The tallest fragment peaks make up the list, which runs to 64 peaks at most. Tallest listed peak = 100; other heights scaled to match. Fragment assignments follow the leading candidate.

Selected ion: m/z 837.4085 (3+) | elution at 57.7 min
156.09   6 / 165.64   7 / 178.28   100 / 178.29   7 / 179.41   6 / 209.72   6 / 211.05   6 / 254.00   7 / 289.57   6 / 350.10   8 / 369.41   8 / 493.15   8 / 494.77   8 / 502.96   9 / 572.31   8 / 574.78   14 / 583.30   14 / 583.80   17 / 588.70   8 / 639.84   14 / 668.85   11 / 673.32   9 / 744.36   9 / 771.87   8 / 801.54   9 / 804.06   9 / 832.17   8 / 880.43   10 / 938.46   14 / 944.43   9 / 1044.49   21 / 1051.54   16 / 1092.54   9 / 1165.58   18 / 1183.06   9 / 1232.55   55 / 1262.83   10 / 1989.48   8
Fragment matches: {"572.31": "y4+", "1044.49": "y8+", "1232.55": "y10+", "673.32": "y11++", "938.46": "b9+", "1051.54": "b10+", "1165.58": "b11+", "583.30": "b11++", "639.84": "b12++", "1183.06": "y21-NH3++", "574.78": "b11-NH3++", "583.80": "b11++ isotope"}
Rank 1: KPTPEAAENLNIGMDEDIYYVK (highly likely, 90%)
Modifications: none | Calculated mass: 2509.2047 Da | Precursor error: -0.4 ppm | Bond coverage: 6 of 21 | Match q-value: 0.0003 | Protein: Uncharacterized HTH-type transcriptional regulator YydK (yydK, Q45591) | Residues: 103-124 | Protein's organism: Bacillus subtilis | Measured neutral mass: 2509.204 Da | Residues whose order the peaks leave open: K1-N9, G13-M14, D15-I18, Y19-K22

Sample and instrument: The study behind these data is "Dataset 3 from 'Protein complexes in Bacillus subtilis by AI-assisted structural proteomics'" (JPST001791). Species: Bacillus subtilis subsp. subtilis str. 168. Conditions of this sample: strain: 168; material: cells, soluble proteome; treatment: in-cell crosslinking with DSSO; extract: crosslinked peptides enriched by cation exchange and size exclusion chromatography. Peptides were generated by digestion with trypsin. Note that the instrument was Orbitrap Fusion Lumos.